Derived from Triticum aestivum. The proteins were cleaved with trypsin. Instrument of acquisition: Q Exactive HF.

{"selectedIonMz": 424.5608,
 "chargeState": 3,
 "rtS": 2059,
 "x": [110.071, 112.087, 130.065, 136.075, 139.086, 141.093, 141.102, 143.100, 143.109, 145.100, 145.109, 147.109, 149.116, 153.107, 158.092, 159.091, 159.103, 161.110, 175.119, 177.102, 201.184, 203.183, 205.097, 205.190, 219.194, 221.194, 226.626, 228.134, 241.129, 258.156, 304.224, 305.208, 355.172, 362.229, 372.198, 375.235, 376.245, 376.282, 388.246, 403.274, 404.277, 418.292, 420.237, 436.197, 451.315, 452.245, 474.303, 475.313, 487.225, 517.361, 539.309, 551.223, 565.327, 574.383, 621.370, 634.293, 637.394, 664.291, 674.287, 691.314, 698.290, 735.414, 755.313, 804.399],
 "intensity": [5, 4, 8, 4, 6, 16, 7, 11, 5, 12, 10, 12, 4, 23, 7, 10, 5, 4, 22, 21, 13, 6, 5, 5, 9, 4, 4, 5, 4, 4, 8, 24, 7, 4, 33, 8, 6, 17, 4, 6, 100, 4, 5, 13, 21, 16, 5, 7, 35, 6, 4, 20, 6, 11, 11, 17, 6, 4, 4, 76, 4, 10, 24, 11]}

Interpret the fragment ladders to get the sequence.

The neutral mass calculated from the precursor m/z 424.5608 and charge 3+ is 1270.661 Da.

y-ion ladder, read starting at the C-terminus, from H2O plus a proton (19.018):
y1 175.119: +156.101 = R
y3 436.197: +261.078 = a gap, perhaps M(+15.99) + N
y4 551.223: +115.026 = D
y5 698.290: +147.067 = F
y6 755.313: +57.023 = G
Subtract the last y ion from the whole peptide (MH+): 516.35 = a gap, perhaps L/I + V, after taking off the terminal +304.21

b ions, from the N-terminus, starting at a proton (1.007):
b1 404.277: +403.270 = V with the terminal +304.21
b2 517.361: +113.084 = L/I
b3 574.383: +57.022 = G

These singly charged ions give only part of the sequence: [iTRAQ8plex]-VLGFD{261.078}R. Each L may be isoleucine.

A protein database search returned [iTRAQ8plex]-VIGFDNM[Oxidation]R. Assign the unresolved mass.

The gap of 261.078 is NM[Oxidation], calculated 261.078.
Calculated mass 1270.665 Da; observed 1270.661 Da.

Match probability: 99%
What each peak is: 175.119 [y1] | 436.197 [y3] | 551.223 [y4] | 698.290 [y5] | 755.313 [y6] | 404.277 [b1] | 517.361 [b2] | 574.383 [b3] | 158.092 [y1-NH3] | 258.156 [y2-CH4SO] | 372.198 [y3-CH4SO] | 487.225 [y4-CH4SO] | 634.293 [y5-CH4SO] | 691.314 [y6-CH4SO] | 804.399 [y7-CH4SO] | 376.282 [a1] | 112.087 [immonium R-NH3]